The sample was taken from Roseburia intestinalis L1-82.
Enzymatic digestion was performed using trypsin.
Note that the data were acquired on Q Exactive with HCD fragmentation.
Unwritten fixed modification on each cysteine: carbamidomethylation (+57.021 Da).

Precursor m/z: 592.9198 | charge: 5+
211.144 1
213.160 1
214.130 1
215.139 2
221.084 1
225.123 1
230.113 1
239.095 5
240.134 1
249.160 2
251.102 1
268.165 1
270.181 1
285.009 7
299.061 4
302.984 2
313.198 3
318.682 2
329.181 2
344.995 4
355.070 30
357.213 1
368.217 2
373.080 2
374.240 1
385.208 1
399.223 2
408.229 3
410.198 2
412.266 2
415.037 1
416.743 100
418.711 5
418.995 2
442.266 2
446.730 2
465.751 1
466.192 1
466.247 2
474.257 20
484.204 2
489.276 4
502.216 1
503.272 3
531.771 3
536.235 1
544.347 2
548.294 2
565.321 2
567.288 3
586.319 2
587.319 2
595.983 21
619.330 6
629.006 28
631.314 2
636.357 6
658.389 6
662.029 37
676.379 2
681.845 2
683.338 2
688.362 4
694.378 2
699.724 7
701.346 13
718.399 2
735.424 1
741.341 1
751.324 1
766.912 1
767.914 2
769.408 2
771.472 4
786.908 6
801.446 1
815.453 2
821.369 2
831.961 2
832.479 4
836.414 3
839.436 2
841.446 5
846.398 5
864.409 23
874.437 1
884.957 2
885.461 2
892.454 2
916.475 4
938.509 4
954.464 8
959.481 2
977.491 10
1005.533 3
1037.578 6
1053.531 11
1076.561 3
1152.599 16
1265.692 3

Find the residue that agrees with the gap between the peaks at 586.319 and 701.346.
Spacing 115.027 -> aspartate (D), residue mass 115.027.

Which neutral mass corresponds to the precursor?
In daltons, 2959.563, from (m/z − 1.00728) × 5.

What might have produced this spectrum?
AKELGSDYIVVGRPITQADDPVAAYRR (0.99)

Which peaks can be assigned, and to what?
211.144 internal PI
213.160 internal IV
214.130 internal GR
215.139 internal IT
230.113 internal TQ
268.165 internal PVA
313.198 internal VGR
318.682 y5++
329.181 b3
368.217 y6++
408.229 y7-NH3++
412.266 internal VVGR
416.743 y7++
442.266 b4
474.257 y8++
531.771 y9++
548.294 y4-NH3
565.321 y4
567.288 y10++
586.319 b6
595.983 y16+++
619.330 y5-NH3
629.006 y17+++
631.314 y11++
636.357 y5
662.029 y18+++
681.845 y12++
683.338 b7-H2O
699.724 y19+++
701.346 b7
718.399 y6-NH3
735.424 y6
786.908 y14++
815.453 y7-NH3
832.479 y7
836.414 a8
846.398 b8-H2O
864.409 b8
884.957 y16-NH3++
885.461 y16-NH3++ isotope
959.481 b9-H2O
977.491 b9
1076.561 b10
Further peaks fit a co-eluting peptide: IKDRYDTIINGLNLK/3 at m/z 592.67, with b3 357.213, y3 374.240, y5 544.347, y6 658.389, b5 676.379, y7 771.472, b7 892.454, b8 1005.533